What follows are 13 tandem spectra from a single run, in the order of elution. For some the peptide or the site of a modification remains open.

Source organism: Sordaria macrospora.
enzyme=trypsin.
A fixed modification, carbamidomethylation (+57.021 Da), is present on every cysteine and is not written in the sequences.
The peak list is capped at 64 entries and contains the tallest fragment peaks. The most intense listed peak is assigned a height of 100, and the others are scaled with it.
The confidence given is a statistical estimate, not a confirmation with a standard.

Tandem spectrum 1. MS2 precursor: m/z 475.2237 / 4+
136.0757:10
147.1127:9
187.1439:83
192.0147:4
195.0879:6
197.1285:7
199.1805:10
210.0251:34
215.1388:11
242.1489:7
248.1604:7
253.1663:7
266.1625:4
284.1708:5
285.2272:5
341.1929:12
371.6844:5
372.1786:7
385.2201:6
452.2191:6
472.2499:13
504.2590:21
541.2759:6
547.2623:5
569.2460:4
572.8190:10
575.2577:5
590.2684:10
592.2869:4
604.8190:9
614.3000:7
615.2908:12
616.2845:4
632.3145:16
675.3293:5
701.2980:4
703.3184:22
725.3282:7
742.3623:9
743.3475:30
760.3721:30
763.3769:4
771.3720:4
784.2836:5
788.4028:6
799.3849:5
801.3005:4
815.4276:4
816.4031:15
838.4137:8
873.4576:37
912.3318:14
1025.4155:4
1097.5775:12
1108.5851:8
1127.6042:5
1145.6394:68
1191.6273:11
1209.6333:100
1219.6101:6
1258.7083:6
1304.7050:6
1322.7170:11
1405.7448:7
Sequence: no reliable match

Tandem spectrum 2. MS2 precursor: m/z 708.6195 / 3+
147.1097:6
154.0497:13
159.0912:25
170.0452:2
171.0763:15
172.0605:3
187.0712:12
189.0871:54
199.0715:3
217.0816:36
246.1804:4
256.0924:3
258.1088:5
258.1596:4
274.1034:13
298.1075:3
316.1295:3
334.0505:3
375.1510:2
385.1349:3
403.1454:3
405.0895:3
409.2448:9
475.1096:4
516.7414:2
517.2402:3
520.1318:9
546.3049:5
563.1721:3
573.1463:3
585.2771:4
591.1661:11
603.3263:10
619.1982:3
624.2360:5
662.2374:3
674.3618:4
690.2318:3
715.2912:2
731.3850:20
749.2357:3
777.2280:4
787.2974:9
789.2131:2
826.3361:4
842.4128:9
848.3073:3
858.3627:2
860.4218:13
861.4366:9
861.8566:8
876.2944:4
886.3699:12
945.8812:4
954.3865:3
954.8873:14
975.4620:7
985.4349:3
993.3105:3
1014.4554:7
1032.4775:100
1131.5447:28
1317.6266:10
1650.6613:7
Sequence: none found

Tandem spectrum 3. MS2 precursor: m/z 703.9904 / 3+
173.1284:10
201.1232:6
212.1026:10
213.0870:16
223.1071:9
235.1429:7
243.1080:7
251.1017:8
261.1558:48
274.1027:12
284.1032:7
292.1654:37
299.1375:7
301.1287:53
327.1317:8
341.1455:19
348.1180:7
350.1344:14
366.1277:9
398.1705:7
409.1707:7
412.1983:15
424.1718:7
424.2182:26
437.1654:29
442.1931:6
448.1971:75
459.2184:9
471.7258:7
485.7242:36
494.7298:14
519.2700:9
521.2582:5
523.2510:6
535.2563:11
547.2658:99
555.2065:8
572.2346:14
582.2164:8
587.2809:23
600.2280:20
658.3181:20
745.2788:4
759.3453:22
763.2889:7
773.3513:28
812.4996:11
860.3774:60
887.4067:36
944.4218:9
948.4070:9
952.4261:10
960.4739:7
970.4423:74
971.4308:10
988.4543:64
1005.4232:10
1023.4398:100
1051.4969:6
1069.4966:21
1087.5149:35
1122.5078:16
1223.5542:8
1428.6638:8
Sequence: not identified

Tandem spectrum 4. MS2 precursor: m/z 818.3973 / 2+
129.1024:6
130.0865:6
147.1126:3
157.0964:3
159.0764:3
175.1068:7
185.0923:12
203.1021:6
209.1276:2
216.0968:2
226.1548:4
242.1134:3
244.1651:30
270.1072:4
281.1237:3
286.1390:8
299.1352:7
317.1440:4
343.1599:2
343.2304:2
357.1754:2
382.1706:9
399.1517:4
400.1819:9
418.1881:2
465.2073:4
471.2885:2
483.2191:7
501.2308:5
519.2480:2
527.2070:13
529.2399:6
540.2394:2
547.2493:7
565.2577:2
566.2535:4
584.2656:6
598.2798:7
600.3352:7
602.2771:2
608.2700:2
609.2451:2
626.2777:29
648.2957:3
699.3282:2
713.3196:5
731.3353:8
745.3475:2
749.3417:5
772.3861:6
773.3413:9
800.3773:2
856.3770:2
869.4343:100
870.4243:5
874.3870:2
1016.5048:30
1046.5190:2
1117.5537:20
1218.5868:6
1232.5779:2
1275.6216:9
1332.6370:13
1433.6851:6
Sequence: none found

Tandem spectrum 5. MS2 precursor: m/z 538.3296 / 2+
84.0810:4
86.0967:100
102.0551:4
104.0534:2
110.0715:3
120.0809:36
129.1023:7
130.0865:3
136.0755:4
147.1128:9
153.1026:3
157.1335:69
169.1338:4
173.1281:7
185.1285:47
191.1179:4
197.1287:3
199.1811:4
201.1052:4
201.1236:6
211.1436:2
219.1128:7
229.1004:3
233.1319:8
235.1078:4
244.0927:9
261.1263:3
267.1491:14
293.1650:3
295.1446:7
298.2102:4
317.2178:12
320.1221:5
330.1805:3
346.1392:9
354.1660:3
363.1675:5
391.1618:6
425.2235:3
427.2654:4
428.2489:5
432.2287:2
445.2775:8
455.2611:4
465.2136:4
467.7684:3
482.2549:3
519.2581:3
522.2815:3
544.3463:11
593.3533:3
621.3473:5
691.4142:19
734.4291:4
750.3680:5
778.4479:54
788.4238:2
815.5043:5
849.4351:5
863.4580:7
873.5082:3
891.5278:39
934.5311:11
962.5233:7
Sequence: no peptide assigned

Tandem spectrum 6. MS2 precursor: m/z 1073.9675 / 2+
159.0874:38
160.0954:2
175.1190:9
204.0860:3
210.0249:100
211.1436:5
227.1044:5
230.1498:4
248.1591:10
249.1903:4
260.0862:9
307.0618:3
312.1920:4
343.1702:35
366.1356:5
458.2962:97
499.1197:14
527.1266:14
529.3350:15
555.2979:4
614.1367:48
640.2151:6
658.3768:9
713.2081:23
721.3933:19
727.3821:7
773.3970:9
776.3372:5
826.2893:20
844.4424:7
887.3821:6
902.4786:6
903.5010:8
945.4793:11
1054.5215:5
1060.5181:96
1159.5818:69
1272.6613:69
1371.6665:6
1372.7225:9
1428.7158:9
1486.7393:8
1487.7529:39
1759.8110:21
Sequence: unassigned

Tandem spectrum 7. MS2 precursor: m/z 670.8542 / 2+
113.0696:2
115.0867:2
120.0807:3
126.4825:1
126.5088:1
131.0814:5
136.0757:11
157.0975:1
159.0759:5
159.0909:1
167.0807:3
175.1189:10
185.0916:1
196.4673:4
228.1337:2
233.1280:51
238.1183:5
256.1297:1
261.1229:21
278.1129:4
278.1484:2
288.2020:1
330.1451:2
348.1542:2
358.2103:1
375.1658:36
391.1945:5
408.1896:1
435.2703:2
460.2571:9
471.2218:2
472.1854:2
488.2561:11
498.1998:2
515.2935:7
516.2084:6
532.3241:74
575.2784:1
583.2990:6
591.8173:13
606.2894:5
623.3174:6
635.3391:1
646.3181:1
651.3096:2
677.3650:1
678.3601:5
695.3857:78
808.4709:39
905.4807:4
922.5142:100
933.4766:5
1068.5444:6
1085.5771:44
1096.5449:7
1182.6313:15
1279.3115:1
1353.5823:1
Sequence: no peptide assigned

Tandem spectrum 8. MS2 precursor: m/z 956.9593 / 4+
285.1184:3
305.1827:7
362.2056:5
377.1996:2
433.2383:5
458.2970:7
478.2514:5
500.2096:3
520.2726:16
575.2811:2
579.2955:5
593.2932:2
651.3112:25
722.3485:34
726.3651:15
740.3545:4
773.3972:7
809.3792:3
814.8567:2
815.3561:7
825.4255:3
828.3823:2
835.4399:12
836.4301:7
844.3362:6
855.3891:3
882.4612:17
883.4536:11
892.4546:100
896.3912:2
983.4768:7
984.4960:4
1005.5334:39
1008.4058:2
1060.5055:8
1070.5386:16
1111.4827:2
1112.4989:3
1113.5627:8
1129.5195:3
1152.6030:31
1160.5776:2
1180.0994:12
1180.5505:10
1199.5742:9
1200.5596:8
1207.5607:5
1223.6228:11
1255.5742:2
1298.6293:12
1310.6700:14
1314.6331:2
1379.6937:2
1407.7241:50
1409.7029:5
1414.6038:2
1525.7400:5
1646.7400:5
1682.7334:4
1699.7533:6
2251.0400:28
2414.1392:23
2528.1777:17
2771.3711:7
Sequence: unknown
Some peaks fit a peptide that may have been co-isolated: LFTSGSFSSSQSQSQSAFIGLAMSQASK (3+, m/z 957.13): 305.1827 = y3+, 362.2056 = b3+, 433.2383 = y4+, 520.2726 = y5+, 593.2932 = b6+, 651.3112 = y6+, 722.3485 = y7+, 835.4399 = y8+, 892.4546 = y9+, 1005.5334 = y10+, 1129.5195 = b11+, 1152.6030 = y11+, 1310.6700 = y13+, 1646.7400 = b16+

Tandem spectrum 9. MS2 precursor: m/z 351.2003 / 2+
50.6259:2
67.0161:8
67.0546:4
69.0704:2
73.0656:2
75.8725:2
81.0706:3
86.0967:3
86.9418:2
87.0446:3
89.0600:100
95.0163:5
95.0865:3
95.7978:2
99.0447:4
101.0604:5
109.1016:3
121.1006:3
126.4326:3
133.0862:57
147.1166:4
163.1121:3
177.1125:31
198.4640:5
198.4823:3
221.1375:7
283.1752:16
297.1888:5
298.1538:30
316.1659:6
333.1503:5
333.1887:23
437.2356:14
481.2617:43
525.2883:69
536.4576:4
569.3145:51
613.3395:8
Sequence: no confident match

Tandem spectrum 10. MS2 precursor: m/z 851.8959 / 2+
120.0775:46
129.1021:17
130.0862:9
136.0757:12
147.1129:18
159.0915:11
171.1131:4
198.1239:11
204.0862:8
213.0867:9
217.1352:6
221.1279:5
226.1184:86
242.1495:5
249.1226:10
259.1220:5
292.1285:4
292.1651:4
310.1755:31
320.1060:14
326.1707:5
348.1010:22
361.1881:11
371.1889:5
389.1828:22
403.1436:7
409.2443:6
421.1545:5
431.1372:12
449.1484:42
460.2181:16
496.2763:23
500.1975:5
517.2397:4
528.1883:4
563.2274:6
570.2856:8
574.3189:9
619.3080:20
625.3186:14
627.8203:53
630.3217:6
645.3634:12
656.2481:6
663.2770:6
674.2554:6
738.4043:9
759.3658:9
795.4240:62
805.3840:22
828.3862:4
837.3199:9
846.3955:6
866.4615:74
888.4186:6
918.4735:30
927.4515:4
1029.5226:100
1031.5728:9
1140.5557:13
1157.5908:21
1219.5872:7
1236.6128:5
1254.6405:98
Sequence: no confident match

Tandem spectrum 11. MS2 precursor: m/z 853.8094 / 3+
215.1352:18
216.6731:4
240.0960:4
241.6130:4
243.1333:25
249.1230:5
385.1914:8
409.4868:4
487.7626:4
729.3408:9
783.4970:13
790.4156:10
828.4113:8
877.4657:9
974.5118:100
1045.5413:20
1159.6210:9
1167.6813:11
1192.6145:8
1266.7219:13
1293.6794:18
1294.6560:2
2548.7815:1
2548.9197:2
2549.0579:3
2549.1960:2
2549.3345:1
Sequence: no confident match

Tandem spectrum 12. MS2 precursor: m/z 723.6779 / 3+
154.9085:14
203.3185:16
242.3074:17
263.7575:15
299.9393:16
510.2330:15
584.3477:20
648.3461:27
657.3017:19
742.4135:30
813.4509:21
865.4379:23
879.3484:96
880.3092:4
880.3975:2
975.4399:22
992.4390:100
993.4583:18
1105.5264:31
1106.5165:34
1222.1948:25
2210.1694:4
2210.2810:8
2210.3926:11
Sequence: no confident match

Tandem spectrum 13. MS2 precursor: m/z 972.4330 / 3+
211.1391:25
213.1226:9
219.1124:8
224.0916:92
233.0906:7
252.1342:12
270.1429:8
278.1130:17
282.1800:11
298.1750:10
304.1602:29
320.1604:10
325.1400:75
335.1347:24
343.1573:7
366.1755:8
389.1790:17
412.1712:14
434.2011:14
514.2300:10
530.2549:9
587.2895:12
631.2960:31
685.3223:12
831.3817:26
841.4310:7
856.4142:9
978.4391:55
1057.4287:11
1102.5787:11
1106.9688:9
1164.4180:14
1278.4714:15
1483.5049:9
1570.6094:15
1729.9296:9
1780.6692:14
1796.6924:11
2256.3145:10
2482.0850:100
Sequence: none found